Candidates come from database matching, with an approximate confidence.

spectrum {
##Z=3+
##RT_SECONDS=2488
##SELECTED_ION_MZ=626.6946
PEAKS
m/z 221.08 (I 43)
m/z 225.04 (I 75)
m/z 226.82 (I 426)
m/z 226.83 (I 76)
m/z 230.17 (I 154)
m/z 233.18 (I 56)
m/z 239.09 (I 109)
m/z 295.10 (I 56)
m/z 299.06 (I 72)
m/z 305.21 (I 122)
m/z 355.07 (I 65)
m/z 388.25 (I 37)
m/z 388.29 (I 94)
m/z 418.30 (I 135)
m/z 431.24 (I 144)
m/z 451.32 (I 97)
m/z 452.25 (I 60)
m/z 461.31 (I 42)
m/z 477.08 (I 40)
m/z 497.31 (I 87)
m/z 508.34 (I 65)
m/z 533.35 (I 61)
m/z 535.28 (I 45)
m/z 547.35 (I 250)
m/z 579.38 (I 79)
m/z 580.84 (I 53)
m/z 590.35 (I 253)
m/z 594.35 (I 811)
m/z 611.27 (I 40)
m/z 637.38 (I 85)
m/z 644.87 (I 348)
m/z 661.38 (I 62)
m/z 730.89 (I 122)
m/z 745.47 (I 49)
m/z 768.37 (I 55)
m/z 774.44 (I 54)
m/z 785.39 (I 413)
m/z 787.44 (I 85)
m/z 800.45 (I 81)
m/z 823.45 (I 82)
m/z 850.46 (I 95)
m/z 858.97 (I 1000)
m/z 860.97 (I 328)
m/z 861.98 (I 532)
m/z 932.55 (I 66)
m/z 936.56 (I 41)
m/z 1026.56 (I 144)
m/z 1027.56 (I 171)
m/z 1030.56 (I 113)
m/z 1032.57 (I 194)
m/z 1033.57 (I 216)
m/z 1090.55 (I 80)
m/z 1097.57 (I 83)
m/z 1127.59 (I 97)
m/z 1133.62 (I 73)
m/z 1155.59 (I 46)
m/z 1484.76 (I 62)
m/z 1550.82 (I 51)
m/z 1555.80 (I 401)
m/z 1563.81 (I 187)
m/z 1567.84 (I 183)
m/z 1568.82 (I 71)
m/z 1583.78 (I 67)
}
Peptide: (tmtpro)-LGDAK(tmtpro)PAGEQQR
How sure: probable
Modifications: a TMTpro tag on the N-terminus and a TMTpro tag on K5 | Calculated monoisotopic mass: 1877.0616 Da | Intensity explained: 20% | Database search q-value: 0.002 | Stretches of unproven order: G2-D3, P6-E9, Q10-R12
Assigned peaks: 305.21 whole tag | 418.30 b1 | 431.24 y3 | 547.35 b5^2 | 590.35 b3 | 644.87 y9^2 | 661.38 b4 | 730.89 y11^2 | 768.37 y7-NH3 | 785.39 y7

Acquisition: The protease used was trypsin. Acquired on Orbitrap Fusion Lumos.